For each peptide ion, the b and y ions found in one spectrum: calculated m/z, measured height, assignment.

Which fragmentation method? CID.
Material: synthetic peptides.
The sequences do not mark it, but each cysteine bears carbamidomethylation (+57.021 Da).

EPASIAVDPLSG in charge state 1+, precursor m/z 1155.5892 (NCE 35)
373.208  90 y4 / 488.235  120 y5 / 498.256  20 b5 /
569.293  120 b6 / 587.304  40 y6 / 658.341  290 y7 /
668.361  250 b7 / 771.425  120 y8 / 783.388  999 b8 /
858.457  90 y9 / 880.441  50 b9 / 929.494  40 y10 /
993.525  390 b10 / 1026.547  40 y11 / 1080.557  929 b11

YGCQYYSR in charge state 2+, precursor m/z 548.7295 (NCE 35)
175.119  88 y1 / 221.092  123 b2 / 262.151  315 y2 /
381.123  403 b3 / 425.214  736 y3 / 438.687  999 y6++ /
467.198  105 y7++ / 509.181  280 b4 / 588.278  806 y4 /
672.245  228 b5 / 716.336  841 y5 / 835.308  175 b6 /
876.367  350 y6 / 922.340  70 b7 / 933.388  368 y7

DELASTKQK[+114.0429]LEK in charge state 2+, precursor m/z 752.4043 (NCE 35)
245.077  270 b2 / 276.155  70 y2 / 358.161  330 b3 /
389.239  110 y3 / 429.198  160 b4 / 444.269  10 y6++ /
494.793  50 y7++ / 516.230  50 b5 / 538.309  260 y8++ /
573.828  529 y9++ / 614.830  30 b10++ / 617.278  30 b6 /
630.370  999 y10++ / 631.377  260 y4 / 679.352  70 b11++ /
694.891  559 y11++ / 759.436  140 y5 / 873.431  90 b8 /
887.531  320 y6 / 988.579  360 y7 / 1075.611  709 y8 /
1115.569  140 b9 / 1146.648  340 y9 / 1228.653  190 b10 /
1259.732  50 y10 / 1357.696  180 b11

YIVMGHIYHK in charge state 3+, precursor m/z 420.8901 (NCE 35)
277.155  110 b2 / 377.703  20 y6++ / 443.224  30 y7++ /
492.758  999 y8++ / 549.300  50 y9++ / 754.399  10 y6

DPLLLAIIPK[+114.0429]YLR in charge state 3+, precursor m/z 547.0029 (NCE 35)
326.171  20 b3 / 395.732  999 y5++ / 439.255  20 b4 /
451.266  30 y3 / 452.274  120 y6++ / 508.816  130 y7++ /
600.877  70 y9++ / 623.376  20 b6 / 657.419  40 y10++ /
693.404  10 y4 / 713.961  30 y11++ / 736.460  100 b7 /
762.487  20 y12++ / 790.457  250 y5 / 849.544  60 b8 /
903.541  20 y6

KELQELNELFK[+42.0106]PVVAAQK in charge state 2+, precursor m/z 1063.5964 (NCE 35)
346.208  30 y3 / 371.229  50 b3 / 417.246  150 y4 /
499.287  30 b4 / 516.314  140 y5 / 549.295  20 b9++ /
615.382  20 y6 / 622.830  10 b10++ / 628.330  50 b5 /
636.372  10 y11++ / 693.393  20 y12++ / 707.882  40 b11++ /
712.435  879 y7 / 741.414  110 b6 / 805.943  40 b13++ /
814.456  10 y14++ / 855.457  80 b7 / 878.486  30 y15++ /
882.541  470 y8 / 890.996  30 b15++ / 926.514  50 b16++ /
935.028  40 y16++ / 984.500  150 b8 / 990.544  150 b17++ /
999.549  320 y17++ / 1029.609  400 y9 / 1097.584  220 b9 /
1142.693  340 y10 / 1244.652  360 b10 / 1271.736  200 y11 /
1385.779  300 y12 / 1414.758  999 b11 / 1498.863  210 y13 /
1511.810  30 b12 / 1610.879  120 b13 / 1627.905  140 y14 /
1709.947  200 b14 / 1755.964  40 y15 / 1780.984  100 b15 /
1852.021  80 b16 / 1869.048  30 y16 / 1998.091  20 y17

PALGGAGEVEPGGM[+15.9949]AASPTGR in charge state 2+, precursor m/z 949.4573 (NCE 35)
396.224  10 b5 / 430.241  120 y4 / 467.261  60 b6 /
517.273  120 y5 / 524.283  10 b7 / 588.310  50 y6 /
653.325  150 b8 / 659.347  50 y7 / 752.394  190 b9 /
806.383  10 y8 / 808.870  20 y18++ / 863.404  140 y9 /
865.412  50 y19++ / 881.436  480 b10 / 920.425  40 y10 /
978.489  10 b11 / 1017.478  999 y11 / 1035.510  10 b12 /
1146.521  360 y12 / 1239.567  20 b14 / 1245.589  210 y13 /
1310.604  30 b15 / 1374.632  50 y14 / 1381.642  70 b16 /
1431.653  150 y15 / 1468.674  90 b17 / 1502.690  30 y16 /
1559.712  40 y17 / 1616.733  50 y18